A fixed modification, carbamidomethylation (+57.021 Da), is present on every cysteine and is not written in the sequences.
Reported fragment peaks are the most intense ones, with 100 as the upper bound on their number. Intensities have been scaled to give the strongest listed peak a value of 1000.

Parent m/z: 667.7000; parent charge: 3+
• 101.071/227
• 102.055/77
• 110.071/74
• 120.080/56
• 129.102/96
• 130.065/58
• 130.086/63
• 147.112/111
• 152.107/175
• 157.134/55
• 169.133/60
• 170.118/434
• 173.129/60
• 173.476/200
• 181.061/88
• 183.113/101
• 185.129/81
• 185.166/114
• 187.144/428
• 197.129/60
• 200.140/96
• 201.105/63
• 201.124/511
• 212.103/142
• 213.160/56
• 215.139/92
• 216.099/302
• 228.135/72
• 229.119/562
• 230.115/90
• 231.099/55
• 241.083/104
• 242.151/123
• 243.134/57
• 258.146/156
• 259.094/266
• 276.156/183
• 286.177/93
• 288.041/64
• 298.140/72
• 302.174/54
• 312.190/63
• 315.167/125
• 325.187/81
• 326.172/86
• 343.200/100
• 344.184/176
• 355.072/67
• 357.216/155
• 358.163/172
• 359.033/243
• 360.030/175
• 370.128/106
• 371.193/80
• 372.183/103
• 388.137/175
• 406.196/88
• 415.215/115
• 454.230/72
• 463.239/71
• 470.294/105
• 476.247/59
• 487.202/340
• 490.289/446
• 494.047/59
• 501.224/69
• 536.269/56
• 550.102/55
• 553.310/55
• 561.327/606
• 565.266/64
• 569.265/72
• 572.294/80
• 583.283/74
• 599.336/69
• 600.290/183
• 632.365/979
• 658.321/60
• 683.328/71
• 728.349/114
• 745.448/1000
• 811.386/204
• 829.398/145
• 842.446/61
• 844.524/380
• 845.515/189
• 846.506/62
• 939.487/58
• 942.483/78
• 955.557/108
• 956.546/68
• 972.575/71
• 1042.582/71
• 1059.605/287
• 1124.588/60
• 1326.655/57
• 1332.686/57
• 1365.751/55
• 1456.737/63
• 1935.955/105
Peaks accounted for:
147.112 y1
276.156 y2
490.289 y3
561.327 y4
632.365 y5
745.448 y6
844.524 y7
972.575 y8
1059.605 y9
229.119 b2
358.163 b3
487.202 b4
600.290 b5
728.349 b6
829.398 b7
942.483 b8
129.102 y1-H2O
130.086 y1-NH3
258.146 y2-H2O
955.557 y8-NH3
1042.582 y9-NH3
811.386 b7-H2O
201.124 a2
572.294 a5
157.134 int(LA-CO)
185.129 int(LA)
185.166 int(VL-CO)
187.144 int(TL-CO)
197.129 int(TL-H2O)
200.140 int(QV-CO)
212.103 int(QT-H2O)
213.160 int(VL)
215.139 int(TL)
216.099 int(SQ)
228.135 int(QV)
230.115 int(QT)
231.099 int(EE-CO)
241.083 int(EE-H2O)
242.151 int(IQ)
243.134 int(EI)
259.094 int(EE)
286.177 int(AK[+86.0368])
302.174 int(TLS)
315.167 int(SQV)
325.187 int(IQT-H2O)
326.172 int(K[+86.0368]E-H2O)
343.200 int(IQT)
344.184 int(K[+86.0368]E)
357.216 int(AAK[+86.0368])
370.128 int(EEE-H2O)
371.193 int(EIQ)
388.137 int(EEE)
501.224 int(EEEI)
101.071 imm Q
102.055 imm E
Candidates, best first:
- VEEEIQTLSQVLAAK[+86.0368]EK - fairly confident, 90%
Mods: hydroxyisobutyrylation on K15; Calculated mass: 2000.0678 Da; Protein's organism: Mus musculus; Precursor neutral mass: 2000.078 Da; Order taken from the database: V1-E2

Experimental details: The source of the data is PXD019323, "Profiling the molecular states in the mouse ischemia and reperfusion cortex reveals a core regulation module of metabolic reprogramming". Source organism: Mus musculus. Peptides were generated by digestion with trypsin. Tandem mass spectra were obtained on Q Exactive Plus by means of HCD fragmentation.